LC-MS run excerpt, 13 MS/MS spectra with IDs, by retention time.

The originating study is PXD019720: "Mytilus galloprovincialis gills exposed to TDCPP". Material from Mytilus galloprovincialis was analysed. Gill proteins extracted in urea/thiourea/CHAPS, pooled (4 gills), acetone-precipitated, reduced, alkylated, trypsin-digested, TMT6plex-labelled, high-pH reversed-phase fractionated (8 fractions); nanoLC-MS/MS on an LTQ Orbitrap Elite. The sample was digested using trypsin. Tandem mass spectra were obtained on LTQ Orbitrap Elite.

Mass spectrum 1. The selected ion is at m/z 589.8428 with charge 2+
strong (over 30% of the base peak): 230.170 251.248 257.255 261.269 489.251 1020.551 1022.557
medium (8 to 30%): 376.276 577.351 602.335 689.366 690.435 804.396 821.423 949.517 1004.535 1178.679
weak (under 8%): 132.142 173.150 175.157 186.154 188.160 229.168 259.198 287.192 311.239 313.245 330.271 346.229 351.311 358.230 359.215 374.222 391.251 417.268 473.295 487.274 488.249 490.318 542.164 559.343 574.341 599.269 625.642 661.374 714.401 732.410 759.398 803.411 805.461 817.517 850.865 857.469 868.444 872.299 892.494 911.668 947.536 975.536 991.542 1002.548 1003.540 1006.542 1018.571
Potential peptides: {"(tmt)-GSDISNK(tmt)": 0.99}
Calculated monoisotopic mass: 1177.6708 Da
Bonds covered: 6 of 6
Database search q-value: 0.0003
Organism: Mytilus galloprovincialis
Precursor neutral mass: 1177.671 Da
Annotation:
376.276 y1
490.318 y2
577.351 y3
690.435 y4
805.461 y5
892.494 y6
287.192 b1
374.222 b2
489.251 b3
602.335 b4
689.366 b5
803.411 b6
473.295 y2-NH3
559.343 y3-H2O
259.198 a1
346.229 a2
574.341 a4
661.374 a5
1178.679 parent
230.170 intact tag

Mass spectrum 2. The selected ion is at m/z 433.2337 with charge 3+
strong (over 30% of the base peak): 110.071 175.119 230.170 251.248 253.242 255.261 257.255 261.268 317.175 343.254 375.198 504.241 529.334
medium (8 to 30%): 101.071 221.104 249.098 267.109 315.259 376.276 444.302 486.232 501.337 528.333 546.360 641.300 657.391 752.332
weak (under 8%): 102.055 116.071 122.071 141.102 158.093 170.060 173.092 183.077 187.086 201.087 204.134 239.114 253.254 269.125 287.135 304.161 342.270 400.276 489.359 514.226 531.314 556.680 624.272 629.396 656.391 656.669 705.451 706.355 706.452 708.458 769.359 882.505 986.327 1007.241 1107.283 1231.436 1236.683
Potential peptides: {"(tmt)-LWQHEAER": 0.99}
Calculated monoisotopic mass: 1296.6778 Da
Bonds covered: 7 of 7
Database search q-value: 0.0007
Precursor neutral mass: 1296.679 Da
Annotation:
175.119 y1
304.161 y2
375.198 y3
504.241 y4
641.300 y5
769.359 y6
343.254 b1
529.334 b2
657.391 b3
158.093 y1-NH3
287.135 y2-NH3
486.232 y4-H2O
624.272 y5-NH3
752.332 y6-NH3
315.259 a1
501.337 a2
629.396 a3
173.092 internal EA-CO
183.077 internal EA-H2O
201.087 internal EA
239.114 internal HE-CO
249.098 internal HE-H2O
267.109 internal HE
101.071 immonium Q
102.055 immonium E
110.071 immonium H
230.170 intact tag

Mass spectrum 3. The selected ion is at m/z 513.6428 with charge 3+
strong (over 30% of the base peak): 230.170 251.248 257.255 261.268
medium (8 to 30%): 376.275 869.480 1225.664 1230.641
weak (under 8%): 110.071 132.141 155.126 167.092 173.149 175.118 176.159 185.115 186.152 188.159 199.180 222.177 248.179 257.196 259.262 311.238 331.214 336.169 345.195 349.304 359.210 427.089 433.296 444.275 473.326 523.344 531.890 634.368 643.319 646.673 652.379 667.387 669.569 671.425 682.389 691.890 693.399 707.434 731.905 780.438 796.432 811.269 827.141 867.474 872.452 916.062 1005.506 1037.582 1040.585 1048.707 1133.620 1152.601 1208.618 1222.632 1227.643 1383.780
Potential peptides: {"(tmt)-DGK(tmt)QEFK(tmt)": 0.90}
Calculated monoisotopic mass: 1537.9073 Da
Bonds covered: 5 of 6
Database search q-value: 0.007
Organism: Mytilus galloprovincialis
Precursor neutral mass: 1537.907 Da
Annotation:
376.275 y1
523.344 y2
652.379 y3
780.438 y4
345.195 b1
444.275 b4^2
634.368 y3-H2O
230.170 intact tag

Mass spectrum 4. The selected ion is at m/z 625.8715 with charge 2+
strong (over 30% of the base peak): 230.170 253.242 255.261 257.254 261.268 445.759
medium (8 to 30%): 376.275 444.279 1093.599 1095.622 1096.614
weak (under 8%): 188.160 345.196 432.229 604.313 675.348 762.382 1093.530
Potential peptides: {"(tmt)-DSATASLK(tmt)": 0.90}
Calculated monoisotopic mass: 1249.7284 Da
Bonds covered: 6 of 7
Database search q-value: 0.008
Organism: Mytilus galloprovincialis
Precursor neutral mass: 1249.728 Da
Annotation:
376.275 y1
345.196 b1
432.229 b2
604.313 b4
675.348 b5
762.382 b6
230.170 intact tag

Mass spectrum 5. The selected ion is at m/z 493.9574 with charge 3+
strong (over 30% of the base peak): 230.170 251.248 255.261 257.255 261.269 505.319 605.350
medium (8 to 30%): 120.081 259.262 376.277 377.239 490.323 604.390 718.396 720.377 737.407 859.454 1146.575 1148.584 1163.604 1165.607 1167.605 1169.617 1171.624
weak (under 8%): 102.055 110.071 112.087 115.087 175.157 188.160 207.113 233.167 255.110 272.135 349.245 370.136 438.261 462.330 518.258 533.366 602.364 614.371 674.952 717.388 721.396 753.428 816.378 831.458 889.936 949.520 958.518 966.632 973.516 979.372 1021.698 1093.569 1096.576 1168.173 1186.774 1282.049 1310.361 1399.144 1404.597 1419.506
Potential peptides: {"(tmt)-FIDDRVEK(tmt)": 0.99}
Calculated monoisotopic mass: 1478.8499 Da
Bonds covered: 7 of 7
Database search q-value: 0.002
Organism: Mytilus galloprovincialis
Precursor neutral mass: 1478.850 Da
Annotation:
376.277 y1
505.319 y2
604.390 y3
438.261 y5^2
377.239 b1
490.323 b2
605.350 b3
720.377 b4
973.516 y6-NH3
859.454 b5-NH3
958.518 b6-NH3
349.245 a1
462.330 a2
102.055 immonium E
112.087 immonium R-NH3
120.081 immonium F
230.170 intact tag

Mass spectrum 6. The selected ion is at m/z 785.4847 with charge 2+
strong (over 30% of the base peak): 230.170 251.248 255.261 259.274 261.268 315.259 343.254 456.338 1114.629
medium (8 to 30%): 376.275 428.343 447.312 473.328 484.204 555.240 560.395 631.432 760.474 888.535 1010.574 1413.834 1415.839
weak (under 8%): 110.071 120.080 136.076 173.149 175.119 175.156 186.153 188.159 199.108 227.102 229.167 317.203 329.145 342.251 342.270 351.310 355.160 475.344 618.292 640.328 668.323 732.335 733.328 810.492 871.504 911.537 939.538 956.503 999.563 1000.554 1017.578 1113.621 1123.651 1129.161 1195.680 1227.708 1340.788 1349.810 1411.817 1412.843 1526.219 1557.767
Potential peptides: {"(tmt)-LIPEQEALAK(tmt)": 0.99}
Calculated monoisotopic mass: 1568.9543 Da
Bonds covered: 9 of 9
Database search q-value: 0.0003
Organism: Mytilus galloprovincialis
Precursor neutral mass: 1568.955 Da
Annotation:
376.275 y1
447.312 y2
560.395 y3
631.432 y4
760.474 y5
888.535 y6
1017.578 y7
1114.629 y8
1227.708 y9
343.254 b1
456.338 b2
810.492 b5
939.538 b6
1010.574 b7
1123.651 b8
871.504 y6-NH3
999.563 y7-H2O
1000.554 y7-NH3
315.259 a1
428.343 a2
911.537 a6
199.108 internal PE-CO
227.102 internal PE
329.145 internal QEA
355.160 internal PEQ
484.204 internal PEQE
555.240 internal PEQEA
668.323 internal PEQEAL
230.170 intact tag

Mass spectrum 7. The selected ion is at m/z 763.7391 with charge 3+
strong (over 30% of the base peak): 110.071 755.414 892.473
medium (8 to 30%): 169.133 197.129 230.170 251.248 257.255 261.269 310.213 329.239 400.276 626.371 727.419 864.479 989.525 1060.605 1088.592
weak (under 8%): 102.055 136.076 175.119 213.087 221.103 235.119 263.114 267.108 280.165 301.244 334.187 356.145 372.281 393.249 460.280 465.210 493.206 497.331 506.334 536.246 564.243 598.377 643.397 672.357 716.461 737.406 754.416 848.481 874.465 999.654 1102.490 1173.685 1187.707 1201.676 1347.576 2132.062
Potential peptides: {"(tmt)-VMPDGEEDGMGIIPSK(tmt)R": 0.90}
Calculated monoisotopic mass: 2288.1910 Da
Bonds covered: 9 of 16
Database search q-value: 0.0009
Organism: Mytilus galloprovincialis
Precursor neutral mass: 2288.195 Da
Annotation:
175.119 y1
310.213 y3^2
716.461 y4
999.654 y7
1187.707 y9
329.239 b1
460.280 b2
672.357 b4
1102.490 b8
1347.576 b11
301.244 a1
102.055 immonium E
230.170 intact tag

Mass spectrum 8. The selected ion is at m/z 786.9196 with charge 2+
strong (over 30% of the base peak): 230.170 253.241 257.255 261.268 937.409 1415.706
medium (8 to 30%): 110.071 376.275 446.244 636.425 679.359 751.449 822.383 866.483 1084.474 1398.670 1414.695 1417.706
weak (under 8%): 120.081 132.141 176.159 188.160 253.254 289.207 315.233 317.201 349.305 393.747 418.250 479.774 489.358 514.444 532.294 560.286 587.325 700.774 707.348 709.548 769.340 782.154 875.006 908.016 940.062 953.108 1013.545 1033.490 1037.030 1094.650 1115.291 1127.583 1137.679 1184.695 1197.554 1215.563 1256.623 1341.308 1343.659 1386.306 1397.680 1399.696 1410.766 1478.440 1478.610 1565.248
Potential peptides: {"(tmt)-SENFDDFLK(tmt)": 0.99}
Calculated monoisotopic mass: 1571.8237 Da
Bonds covered: 8 of 8
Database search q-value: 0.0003
Precursor neutral mass: 1571.825 Da
Annotation:
376.275 y1
489.358 y2
636.425 y3
751.449 y4
866.483 y5
1013.545 y6
1127.583 y7
1256.623 y8
317.201 b1
446.244 b2
560.286 b3
707.348 b4
822.383 b5
937.409 b6
1084.474 b7
1197.554 b8
289.207 a1
418.250 a2
532.294 a3
679.359 a4
120.081 immonium F
230.170 intact tag

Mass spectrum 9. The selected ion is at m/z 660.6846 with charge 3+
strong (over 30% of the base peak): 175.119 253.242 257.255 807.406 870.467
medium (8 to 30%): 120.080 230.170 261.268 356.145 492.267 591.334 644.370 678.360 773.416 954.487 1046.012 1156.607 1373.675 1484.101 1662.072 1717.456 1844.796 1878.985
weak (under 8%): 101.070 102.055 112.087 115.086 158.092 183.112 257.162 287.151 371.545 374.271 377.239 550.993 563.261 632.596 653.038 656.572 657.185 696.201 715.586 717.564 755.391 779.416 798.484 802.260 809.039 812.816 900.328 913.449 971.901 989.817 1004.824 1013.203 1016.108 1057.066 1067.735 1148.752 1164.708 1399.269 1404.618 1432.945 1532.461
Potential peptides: {"(tmt)-FDVSEFRPEEIQVR": 0.99}
Calculated monoisotopic mass: 1979.0315 Da
Bonds covered: 10 of 13
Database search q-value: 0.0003
Organism: Mytilus galloprovincialis
Precursor neutral mass: 1979.032 Da
Annotation:
175.119 y1
644.370 y5
773.416 y6
870.467 y7
377.239 b1
492.267 b2
591.334 b3
678.360 b4
807.406 b5
954.487 b6
158.092 y1-NH3
257.162 y2-NH3
1156.607 y9-NH3
779.416 a5
356.145 internal PEE
101.070 immonium Q
102.055 immonium E
112.087 immonium R-NH3
120.080 immonium F
230.170 intact tag

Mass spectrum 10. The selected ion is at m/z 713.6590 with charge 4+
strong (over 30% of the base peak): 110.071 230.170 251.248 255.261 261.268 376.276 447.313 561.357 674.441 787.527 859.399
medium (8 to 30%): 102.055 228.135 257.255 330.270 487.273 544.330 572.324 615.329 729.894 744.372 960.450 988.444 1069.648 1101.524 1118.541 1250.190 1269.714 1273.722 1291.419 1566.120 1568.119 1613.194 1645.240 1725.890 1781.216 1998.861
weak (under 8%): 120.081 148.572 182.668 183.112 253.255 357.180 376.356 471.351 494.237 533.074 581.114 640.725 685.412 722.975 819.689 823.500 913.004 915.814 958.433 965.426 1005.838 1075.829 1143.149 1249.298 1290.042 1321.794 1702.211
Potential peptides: {"(tmt)-QEQEDEIK(tmt)HLNELILNAK(tmt)": 0.99}
Calculated monoisotopic mass: 2850.6060 Da
Bonds covered: 12 of 17
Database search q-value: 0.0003
Organism: Mytilus galloprovincialis
Precursor neutral mass: 2850.607 Da
Annotation:
376.276 y1
447.313 y2
561.357 y3
674.441 y4
787.527 y5
487.273 b2
615.329 b3
744.372 b4
859.399 b5
988.444 b6
1101.524 b7
729.894 b8^2
544.330 y3-NH3
960.450 a6
228.135 internal LN
357.180 internal LNE
471.351 internal IK(tmt)
494.237 internal HLNE
102.055 immonium E
110.071 immonium H
230.170 intact tag

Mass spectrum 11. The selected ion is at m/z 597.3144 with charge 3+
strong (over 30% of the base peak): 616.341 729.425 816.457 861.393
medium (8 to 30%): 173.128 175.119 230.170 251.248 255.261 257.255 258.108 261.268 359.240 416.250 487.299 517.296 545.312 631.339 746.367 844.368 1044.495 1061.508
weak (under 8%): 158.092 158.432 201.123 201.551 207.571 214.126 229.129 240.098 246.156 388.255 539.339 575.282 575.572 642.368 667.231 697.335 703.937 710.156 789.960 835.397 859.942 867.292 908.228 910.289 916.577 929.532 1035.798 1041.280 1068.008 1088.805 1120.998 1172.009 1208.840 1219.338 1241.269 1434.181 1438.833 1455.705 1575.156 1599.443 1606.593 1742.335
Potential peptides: {"(tmt)-WTNDDLSIEQLAR": 0.99}
Calculated monoisotopic mass: 1788.9209 Da
Bonds covered: 12 of 12
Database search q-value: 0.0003
Organism: Mytilus galloprovincialis
Precursor neutral mass: 1788.921 Da
Annotation:
175.119 y1
246.156 y2
359.240 y3
487.299 y4
616.341 y5
729.425 y6
816.457 y7
929.532 y8
416.250 b1
517.296 b2
631.339 b3
746.367 b4
861.393 b5
1061.508 b7
158.092 y1-NH3
229.129 y2-NH3
844.368 b5-NH3
388.255 a1
173.128 internal LS-CO
201.123 internal LS
240.098 internal EQ-H2O
258.108 internal EQ
230.170 intact tag

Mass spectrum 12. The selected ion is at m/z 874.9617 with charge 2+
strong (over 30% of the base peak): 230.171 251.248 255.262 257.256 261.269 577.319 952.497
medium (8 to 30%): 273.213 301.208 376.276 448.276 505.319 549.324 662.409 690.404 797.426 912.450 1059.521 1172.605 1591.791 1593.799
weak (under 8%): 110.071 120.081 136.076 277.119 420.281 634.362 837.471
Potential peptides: {"(tmt)-AFELFDYEEK(tmt)": 0.99}
Calculated monoisotopic mass: 1747.9074 Da
Bonds covered: 9 of 9
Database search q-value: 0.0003
Organism: Mytilus galloprovincialis
Precursor neutral mass: 1747.909 Da
Annotation:
376.276 y1
505.319 y2
634.362 y3
797.426 y4
912.450 y5
1059.521 y6
1172.605 y7
301.208 b1
448.276 b2
577.319 b3
690.404 b4
837.471 b5
952.497 b6
273.213 a1
420.281 a2
549.324 a3
662.409 a4
277.119 internal FE
120.081 immonium F
136.076 immonium Y
230.171 intact tag

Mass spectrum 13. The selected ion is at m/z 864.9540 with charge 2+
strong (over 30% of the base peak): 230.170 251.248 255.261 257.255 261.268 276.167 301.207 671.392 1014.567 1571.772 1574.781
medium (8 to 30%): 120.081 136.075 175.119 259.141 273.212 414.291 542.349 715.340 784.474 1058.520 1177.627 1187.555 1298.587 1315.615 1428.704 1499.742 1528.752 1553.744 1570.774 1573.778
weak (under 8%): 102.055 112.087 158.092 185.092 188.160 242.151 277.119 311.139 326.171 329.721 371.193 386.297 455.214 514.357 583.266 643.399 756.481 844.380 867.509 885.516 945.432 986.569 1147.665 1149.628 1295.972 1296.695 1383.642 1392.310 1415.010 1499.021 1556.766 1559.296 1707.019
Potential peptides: {"(tmt)-ALQELTEYFETR": 0.99}
Calculated monoisotopic mass: 1727.8933 Da
Bonds covered: 10 of 11
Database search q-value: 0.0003
Precursor neutral mass: 1727.893 Da
Annotation:
175.119 y1
276.167 y2
715.340 y5
844.380 y6
945.432 y7
1058.520 y8
1187.555 y9
1315.615 y10
1428.704 y11
301.207 b1
414.291 b2
542.349 b3
671.392 b4
784.474 b5
885.516 b6
1014.567 b7
1177.627 b8
158.092 y1-NH3
259.141 y2-NH3
1298.587 y10-NH3
867.509 b6-H2O
273.212 a1
386.297 a2
514.357 a3
643.399 a4
756.481 a5
986.569 a7
1149.628 a8
242.151 internal LQ
277.119 internal FE
311.139 internal YF
371.193 internal LQE
102.055 immonium E
112.087 immonium R-NH3
120.081 immonium F
136.075 immonium Y
230.170 intact tag